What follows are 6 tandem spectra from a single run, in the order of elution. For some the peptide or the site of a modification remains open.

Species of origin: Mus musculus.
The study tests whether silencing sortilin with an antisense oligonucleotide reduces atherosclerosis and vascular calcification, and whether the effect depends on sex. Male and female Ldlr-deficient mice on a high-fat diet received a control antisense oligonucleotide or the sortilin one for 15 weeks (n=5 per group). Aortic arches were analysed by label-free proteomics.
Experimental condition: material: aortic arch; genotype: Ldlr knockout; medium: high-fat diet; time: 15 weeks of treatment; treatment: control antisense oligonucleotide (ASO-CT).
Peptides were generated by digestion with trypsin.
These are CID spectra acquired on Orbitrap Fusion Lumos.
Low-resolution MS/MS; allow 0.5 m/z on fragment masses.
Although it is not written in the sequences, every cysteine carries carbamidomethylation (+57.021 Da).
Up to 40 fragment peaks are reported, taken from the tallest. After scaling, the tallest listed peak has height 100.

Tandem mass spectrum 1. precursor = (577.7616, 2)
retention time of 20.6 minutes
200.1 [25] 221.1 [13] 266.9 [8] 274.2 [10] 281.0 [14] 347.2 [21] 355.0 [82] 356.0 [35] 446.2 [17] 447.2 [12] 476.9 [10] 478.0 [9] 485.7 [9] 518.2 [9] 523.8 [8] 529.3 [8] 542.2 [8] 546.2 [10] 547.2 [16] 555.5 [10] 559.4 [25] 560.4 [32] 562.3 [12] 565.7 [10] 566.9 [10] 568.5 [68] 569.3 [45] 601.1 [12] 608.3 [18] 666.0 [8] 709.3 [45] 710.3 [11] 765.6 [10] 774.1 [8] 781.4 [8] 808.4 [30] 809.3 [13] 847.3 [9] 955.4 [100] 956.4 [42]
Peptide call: AQFVTCGQ[Deamidated]DK (0.95)
Peak identities: 955.4 is y8, 355.0 is y6 2+, 568.5 is parent-H2O 2+, 709.3 is y6, 956.4 is y8 isotope, 808.4 is y7, 200.1 is b2, 347.2 is b3, 608.3 is y5, 446.2 is b4, 547.2 is b5, 809.3 is y7 isotope, 710.3 is y6 isotope, 529.3 is b5-H2O, 542.2 is y9 2+

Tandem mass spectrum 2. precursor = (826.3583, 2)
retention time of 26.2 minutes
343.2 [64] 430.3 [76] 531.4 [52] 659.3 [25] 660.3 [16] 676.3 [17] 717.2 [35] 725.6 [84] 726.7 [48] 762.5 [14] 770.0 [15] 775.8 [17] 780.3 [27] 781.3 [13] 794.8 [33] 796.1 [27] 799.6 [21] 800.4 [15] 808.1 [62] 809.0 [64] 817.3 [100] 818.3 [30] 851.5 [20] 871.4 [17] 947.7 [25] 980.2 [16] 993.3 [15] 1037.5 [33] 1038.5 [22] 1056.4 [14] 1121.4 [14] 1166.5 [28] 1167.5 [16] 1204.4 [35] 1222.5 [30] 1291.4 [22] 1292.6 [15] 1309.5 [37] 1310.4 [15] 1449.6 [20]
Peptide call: AEVGQEGEAGQFDGEK at M+1 (0.60); AEVGQ[Deamidated]EGEAGQFDGEK (0.10); AEVGQEGEAGQ[Deamidated]FDGEK (0.05); something unlisted (0.25)
Peak identities for the leading candidate: 817.3 is parent-H2O 2+, 1037.5 is y10, 1166.5 is y11, 780.3 is y7, 851.5 is y8, 871.4 is b9, 676.3 is y13 2+, 980.2 is y9, 1167.5 is y11 isotope, 1056.4 is b11, 762.5 is y7-H2O, 781.3 is y7 isotope

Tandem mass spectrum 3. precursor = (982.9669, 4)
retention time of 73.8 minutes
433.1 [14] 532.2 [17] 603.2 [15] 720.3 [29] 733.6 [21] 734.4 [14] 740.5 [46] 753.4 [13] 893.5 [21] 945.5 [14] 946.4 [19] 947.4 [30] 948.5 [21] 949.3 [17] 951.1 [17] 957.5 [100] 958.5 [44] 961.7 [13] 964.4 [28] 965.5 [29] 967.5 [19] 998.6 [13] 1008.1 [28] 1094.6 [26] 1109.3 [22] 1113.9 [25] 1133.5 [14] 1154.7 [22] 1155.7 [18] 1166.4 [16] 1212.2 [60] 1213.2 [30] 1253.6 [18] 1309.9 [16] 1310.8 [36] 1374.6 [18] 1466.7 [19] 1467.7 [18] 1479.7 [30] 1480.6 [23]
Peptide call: SPPNAGYLVM[Oxidation]VSHGASAEEPPSLDPVQSFSQEAVNSGR at M+1 (0.45); SPPN[Deamidated]AGYLVM[Oxidation]VSHGASAEEPPSLDPVQSFSQEAVNSGR (0.25); something unlisted (0.30)
Peak identities for the leading candidate: 957.5 is b19 2+, 1212.2 is b24 2+, 1479.7 is b15-H2O, 947.4 is y9, 1008.1 is y19 2+, 1094.6 is y10, 1480.6 is b15-H2O isotope, 1154.7 is b23 2+ or y33 3+, 948.5 is y9 isotope, 1374.6 is b27 2+, 532.2 is y5, 1309.9 is b26 2+ or y12, 603.2 is y6, 433.1 is y4, 753.4 is y14 2+, 961.7 is y28 3+

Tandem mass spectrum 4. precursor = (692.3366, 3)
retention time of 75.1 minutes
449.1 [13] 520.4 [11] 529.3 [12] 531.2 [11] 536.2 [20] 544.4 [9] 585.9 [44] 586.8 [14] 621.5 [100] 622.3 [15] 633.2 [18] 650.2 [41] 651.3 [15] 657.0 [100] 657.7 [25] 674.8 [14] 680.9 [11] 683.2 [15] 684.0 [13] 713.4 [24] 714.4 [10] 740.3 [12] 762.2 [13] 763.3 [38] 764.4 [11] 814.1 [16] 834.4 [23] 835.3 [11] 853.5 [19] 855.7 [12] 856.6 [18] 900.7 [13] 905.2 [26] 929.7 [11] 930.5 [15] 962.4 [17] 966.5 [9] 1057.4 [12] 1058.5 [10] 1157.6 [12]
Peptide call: APGQLECETAIAALN[Deamidated]SCLR (0.25); APGQLECETAIAALNSCLR[Deamidated] (0.10); something unlisted (0.65)
Peak identities for the leading candidate: 621.5 is b12 2+, 657.0 is b13 2+, 585.9 is b11 2+, 650.2 is y5, 763.3 is y6, 905.2 is y8, 713.4 is b14 2+, 834.4 is y7, 633.2 is y5-NH3, 651.3 is y5 isotope, 449.1 is b5-H2O, 1057.4 is b10, 740.3 is y13 2+, 529.3 is b10 2+, 520.4 is b10-H2O 2+, 764.4 is y6 isotope, 835.3 is y7 isotope, 1058.5 is b10 isotope

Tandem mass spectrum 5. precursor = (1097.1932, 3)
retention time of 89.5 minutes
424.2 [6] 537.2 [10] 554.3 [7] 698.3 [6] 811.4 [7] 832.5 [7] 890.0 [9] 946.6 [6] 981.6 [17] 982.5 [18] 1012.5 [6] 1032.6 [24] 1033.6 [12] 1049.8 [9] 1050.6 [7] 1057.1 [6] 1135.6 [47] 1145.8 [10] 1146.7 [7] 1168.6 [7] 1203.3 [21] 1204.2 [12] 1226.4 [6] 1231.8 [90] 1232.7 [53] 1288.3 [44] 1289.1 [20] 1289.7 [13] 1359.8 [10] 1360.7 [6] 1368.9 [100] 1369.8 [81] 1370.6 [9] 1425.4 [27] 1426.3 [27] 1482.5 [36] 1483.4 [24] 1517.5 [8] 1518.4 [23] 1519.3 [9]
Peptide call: AAIANLCIGDLITAIDGEDTSSM[Oxidation]THLEAQN[Deamidated]K (0.25); AAIAN[Deamidated]LCIGDLITAIDGEDTSSM[Oxidation]THLEAQNK (0.15); AAIANLCIGDLITAIDGEDTSSM[Oxidation]THLEAQ[Deamidated]NK (0.15); something unlisted (0.45)
Peak identities for the leading candidate: 1368.9 is y25 2+, 1231.8 is y23 2+, 1288.3 is y24 2+, 1482.5 is y27 2+, 1425.4 is y26 2+, 1203.3 is y22 2+, 982.5 is y18 2+ or b10-NH3, 981.6 is b10-H2O, 1359.8 is y25-H2O 2+, 537.2 is b6-NH3, 1049.8 is y29 3+ or b21-NH3 2+, 1517.5 is y28 2+, 554.3 is b6, 424.2 is b5-NH3

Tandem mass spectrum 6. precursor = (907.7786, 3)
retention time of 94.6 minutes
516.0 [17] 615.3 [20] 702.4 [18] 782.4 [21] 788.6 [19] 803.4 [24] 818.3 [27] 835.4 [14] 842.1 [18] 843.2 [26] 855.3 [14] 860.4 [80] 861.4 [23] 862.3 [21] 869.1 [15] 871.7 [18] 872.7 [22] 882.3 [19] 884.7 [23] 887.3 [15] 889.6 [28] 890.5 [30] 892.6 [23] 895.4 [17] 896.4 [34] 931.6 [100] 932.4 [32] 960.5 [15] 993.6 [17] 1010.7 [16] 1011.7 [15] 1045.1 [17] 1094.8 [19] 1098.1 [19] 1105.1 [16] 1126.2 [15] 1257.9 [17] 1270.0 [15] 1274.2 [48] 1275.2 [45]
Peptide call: MGSENLN[Deamidated]GQLEEFLANIGTSVQNVR (0.70); MGSEN[Deamidated]LNGQLEEFLANIGTSVQNVR (0.10); MGSENLNGQ[Deamidated]LEEFLANIGTSVQNVR (0.05)
Peak identities for the leading candidate: 931.6 is b17 2+, 860.4 is y8, 1274.2 is b24 2+, 818.3 is b15 2+, 803.4 is y7, 861.4 is y8 isotope, 782.4 is b14 2+, 615.3 is y5, 1094.8 is b21-H2O 2+, 702.4 is y6, 895.4 is y16 2+, 1010.7 is b19 2+